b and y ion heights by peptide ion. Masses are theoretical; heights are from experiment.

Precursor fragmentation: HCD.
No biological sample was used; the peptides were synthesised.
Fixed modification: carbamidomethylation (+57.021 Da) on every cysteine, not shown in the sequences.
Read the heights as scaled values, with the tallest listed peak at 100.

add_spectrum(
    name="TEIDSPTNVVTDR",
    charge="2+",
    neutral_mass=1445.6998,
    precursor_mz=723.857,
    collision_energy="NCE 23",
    productMz=[175.119, 231.098, 290.146, 344.182, 391.194, 451.241, 459.209, 490.262, 494.757, 546.241, 589.330, 608.812, 643.293, 673.333, 703.373, 744.341, 804.421, 858.384, 901.474, 957.452, 988.506, 1056.521, 1103.533, 1157.568, 1216.617, 1272.595],
    int=[4, 100, 4, 29, 21, 8, 23, 26, 11, 30, 6, 61, 2, 3, 6, 2, 6, 2, 95, 10, 47, 7, 77, 2, 41, 1],
    ann=["y1", "b2", "y2", "b3", "y3", "y8^2+", "b4", "y4", "y9^2+", "b5", "y5", "y11^2+", "b6", "y12^2+", "y6", "b7", "y7", "b8", "y8", "b9", "y9", "b10", "y10", "b11", "y11", "b12"]
)

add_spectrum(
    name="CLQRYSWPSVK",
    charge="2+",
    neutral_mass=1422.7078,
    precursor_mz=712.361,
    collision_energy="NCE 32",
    productMz=[147.113, 246.181, 274.122, 333.213, 402.181, 404.692, 430.266, 497.732, 546.258, 558.282, 721.345, 808.377, 866.441, 994.456, 1178.541, 1277.609],
    int=[33, 26, 5, 5, 3, 4, 60, 9, 3, 8, 6, 33, 7, 100, 25, 22],
    ann=["y1", "y2", "b2", "y3", "b3", "b6^2+", "y4", "b7^2+", "b8^2+", "b4", "b5", "b6", "y7", "b7", "b9", "b10"]
)

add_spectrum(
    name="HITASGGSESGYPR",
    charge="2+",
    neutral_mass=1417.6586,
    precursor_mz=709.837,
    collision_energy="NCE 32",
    productMz=[251.150, 272.172, 352.198, 423.235, 492.257, 510.267, 579.289, 852.385, 909.406, 984.438, 996.438, 1067.475, 1168.523, 1281.607],
    int=[47, 4, 4, 2, 3, 2, 7, 3, 9, 2, 15, 16, 100, 16],
    ann=["b2", "y2", "b3", "b4", "y4", "b5", "y5", "y8", "y9", "b11", "y10", "y11", "y12", "y13"]
)